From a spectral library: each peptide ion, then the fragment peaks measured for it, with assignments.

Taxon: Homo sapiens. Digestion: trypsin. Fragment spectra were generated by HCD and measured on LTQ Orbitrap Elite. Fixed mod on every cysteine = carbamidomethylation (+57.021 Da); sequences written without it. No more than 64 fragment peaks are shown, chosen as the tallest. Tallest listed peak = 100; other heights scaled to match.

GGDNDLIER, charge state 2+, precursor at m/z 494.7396
115.05	7	b2
120.08	100	?
127.05	4	?
129.07	3	?
129.10	3	?
136.08	8	?
141.10	4	?
145.06	10	?
145.10	7	?
157.06	6	?
158.09	18	y1-NH3
162.09	10	?
167.08	3	?
169.10	4	?
173.09	12	?
173.13	3	?
175.12	37	y1
185.09	4	?
186.09	10	?
187.11	4	?
187.14	12	?
201.09	8	?
207.11	29	?
214.08	9	?
215.14	7	?
217.10	3	?
230.08	10	b3
232.09	4	?
235.11	15	?
270.11	5	?
271.18	4	?
283.10	5	?
288.20	10	?
299.10	4	?
301.11	6	?
304.16	19	y2
327.09	5	b4-NH3
372.23	3	?
379.23	3	?
388.67	6	?
389.25	32	?
417.25	30	y3
420.75	4	?
424.11	4	?
442.12	6	b5-NH3
486.30	5	?
498.31	4	?
502.34	25	?
530.33	21	y4
585.37	3	?
603.38	47	?
645.36	14	y5
654.39	3	?
655.39	5	?
656.41	9	?
674.42	24	?
693.28	3	?
757.46	8	?
759.40	8	y6
775.47	12	?
840.50	4	?
897.52	4	?
915.53	8	?
1002.56	5	?
Confidence in the match: firm

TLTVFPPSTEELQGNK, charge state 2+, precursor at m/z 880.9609
120.08	26	Imm-F
129.10	22	y1-H2O
130.09	7	y1-NH3
136.08	18	?
147.11	10	y1
171.08	8	?
171.11	9	?
173.13	17	?
175.12	11	?
177.10	6	?
181.10	14	?
187.14	22	a2
189.09	8	?
197.13	9	b2-H2O
199.11	14	?
201.12	25	?
215.14	36	b2
216.10	6	?
226.12	6	?
242.15	8	?
245.13	7	?
270.15	6	?
282.15	8	PPS internal
294.18	11	?
298.18	41	b3-H2O
316.19	18	b3
318.18	12	y3
341.22	7	?
365.18	8	?
369.18	7	?
383.19	7	PPST internal
390.21	8	?
395.23	20	?
397.25	33	b4-H2O
413.24	8	?
415.26	9	b4
431.23	7	?
446.24	11	y4
464.25	6	?
482.26	8	?
512.24	11	PPSTE internal
525.30	7	?
526.31	8	?
544.31	6	b5-H2O
559.32	6	y5
592.27	7	?
600.30	27	y11++
600.80	42	?
641.28	21	PPSTEE internal
674.33	7	?
688.36	7	y6
754.37	13	?
771.39	15	?
785.37	8	?
854.52	19	?
864.41	15	?
1102.54	18	y10
1103.55	18	?
1182.57	8	y11-NH3
1183.57	9	y11-NH3 iso1
1199.59	60	y11
1200.59	100	?
1346.66	10	y12
1347.67	20	?
Confidence in the match: firm